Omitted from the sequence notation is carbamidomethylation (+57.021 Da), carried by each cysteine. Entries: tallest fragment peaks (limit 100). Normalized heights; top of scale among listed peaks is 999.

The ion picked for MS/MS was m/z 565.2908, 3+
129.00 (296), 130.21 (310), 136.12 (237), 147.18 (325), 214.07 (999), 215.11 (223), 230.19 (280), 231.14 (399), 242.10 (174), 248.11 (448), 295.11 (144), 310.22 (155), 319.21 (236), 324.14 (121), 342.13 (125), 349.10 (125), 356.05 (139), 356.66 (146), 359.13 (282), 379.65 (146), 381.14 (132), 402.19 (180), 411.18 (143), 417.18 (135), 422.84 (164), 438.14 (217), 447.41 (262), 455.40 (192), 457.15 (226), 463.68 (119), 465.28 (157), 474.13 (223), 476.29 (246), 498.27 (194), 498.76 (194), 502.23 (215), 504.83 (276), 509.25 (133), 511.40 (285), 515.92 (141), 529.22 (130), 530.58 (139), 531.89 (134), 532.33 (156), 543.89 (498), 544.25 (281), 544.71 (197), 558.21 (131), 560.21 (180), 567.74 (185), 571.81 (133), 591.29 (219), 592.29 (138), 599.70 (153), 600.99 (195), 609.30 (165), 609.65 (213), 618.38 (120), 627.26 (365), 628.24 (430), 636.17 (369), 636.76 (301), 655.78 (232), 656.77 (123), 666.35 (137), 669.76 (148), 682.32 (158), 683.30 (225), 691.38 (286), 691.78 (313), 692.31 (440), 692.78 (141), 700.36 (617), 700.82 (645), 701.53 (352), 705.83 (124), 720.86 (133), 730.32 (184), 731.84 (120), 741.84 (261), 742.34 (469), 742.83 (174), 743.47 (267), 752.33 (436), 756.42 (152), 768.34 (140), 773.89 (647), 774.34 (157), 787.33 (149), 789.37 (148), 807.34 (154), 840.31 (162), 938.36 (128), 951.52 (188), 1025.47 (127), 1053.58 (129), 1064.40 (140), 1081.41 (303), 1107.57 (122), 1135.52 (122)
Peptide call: FM[+15.9949]QETERPVQIATK (secure, 99%)
Precursor mass error: +0.0 ppm; Cleavages seen: 9 of 13; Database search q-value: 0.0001; Protein: Aldo/keto reductase (Tery_0458, Q119A8); Taxon: Trichodesmium erythraeum
What each peak is: 773.89 y13++ | 700.82 y12++ | 248.11 y2 | 147.18 y1 | 636.76 y11++ | 230.19 y2-H2O | 319.21 y3 | 567.74 b9++ | 560.21 y5 | 756.42 y7 | 295.11 b2 | 571.81 y10++ | 938.36 b7

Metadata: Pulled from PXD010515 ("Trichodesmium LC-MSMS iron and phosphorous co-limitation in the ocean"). The biological material was derived from Trichodesmium erythraeum IMS101. The sample: strain: IMS101. The protease here was trypsin. Recorded on Orbitrap Fusion. Fragments were measured at unit resolution, so match them within 0.5 m/z.